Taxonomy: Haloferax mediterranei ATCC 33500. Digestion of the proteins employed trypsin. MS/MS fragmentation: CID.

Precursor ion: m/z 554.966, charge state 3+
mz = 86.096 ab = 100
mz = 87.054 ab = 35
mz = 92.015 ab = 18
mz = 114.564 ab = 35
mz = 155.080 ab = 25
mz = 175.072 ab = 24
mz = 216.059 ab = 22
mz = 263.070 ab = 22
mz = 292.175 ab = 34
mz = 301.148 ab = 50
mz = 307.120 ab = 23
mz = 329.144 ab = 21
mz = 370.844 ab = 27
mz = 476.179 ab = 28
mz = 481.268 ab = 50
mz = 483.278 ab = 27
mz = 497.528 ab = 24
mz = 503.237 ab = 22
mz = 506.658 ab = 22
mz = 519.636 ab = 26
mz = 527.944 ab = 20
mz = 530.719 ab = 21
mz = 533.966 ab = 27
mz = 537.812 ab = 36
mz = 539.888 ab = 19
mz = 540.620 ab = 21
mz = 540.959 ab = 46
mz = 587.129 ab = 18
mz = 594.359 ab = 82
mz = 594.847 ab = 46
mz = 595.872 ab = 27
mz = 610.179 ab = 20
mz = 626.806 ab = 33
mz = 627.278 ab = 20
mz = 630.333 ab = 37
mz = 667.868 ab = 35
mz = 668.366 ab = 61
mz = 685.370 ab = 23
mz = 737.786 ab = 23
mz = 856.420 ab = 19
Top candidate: [Carbamyl]-GDIM[Oxidation]LLEIHRPGPR (confidence 35%)
Observed mass: 1661.876 Da
Fragment annotation: 86.096 is immonium L/I, 216.059 is b2, 301.148 is a3, 329.144 is b3, 476.179 is b4, 481.268 is y8(2+), 483.278 is y12(3+), 537.812 is y9(2+), 594.359 is y10(2+), 667.868 is y11(2+)